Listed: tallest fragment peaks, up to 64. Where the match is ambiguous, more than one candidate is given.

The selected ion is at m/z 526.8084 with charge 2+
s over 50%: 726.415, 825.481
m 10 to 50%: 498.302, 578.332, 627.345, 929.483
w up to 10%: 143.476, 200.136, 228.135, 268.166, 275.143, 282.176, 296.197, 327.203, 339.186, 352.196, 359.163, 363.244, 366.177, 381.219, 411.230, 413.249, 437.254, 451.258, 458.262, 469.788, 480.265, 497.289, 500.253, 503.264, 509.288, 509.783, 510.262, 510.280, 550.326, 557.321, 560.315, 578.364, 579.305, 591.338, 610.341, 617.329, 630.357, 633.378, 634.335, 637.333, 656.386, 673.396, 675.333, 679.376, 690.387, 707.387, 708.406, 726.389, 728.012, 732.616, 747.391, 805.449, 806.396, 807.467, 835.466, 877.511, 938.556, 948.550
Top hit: NLVVEHITK - near certain
Modified residues: none
Molecular formula: C47H81N13O14
Theoretical neutral mass: 1051.6026 Da
Explained intensity: 57%
Backbone bonds with an ion: 6 of 8
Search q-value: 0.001
Source protein: SusD family protein (SAMN05444388_11092, A0A1M5SQE6)
Position in protein: 448-456
Precursor neutral mass: 1051.602 Da
Cleavage: one end was not made by the enzyme
Fragment matches: y7+ at 825.48, y6+ at 726.42, y5+ at 627.35, y4+ at 498.30, a2+ at 200.14, y7++ at 413.25, b7+ at 805.45, b3+ at 327.20, internal-VEH at 366.18, y7-H2O+ at 807.47, b2+ at 228.14, y8++ at 469.79, y6-H2O+ at 708.41, internal-HIT at 352.20, y8+ at 938.56

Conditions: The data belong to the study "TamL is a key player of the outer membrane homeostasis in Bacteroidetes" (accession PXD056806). Source organism: Flavobacterium johnsoniae. Sample details: medium: CYE medium. Proteolysis: trypsin. Instrument | timsTOF Pro.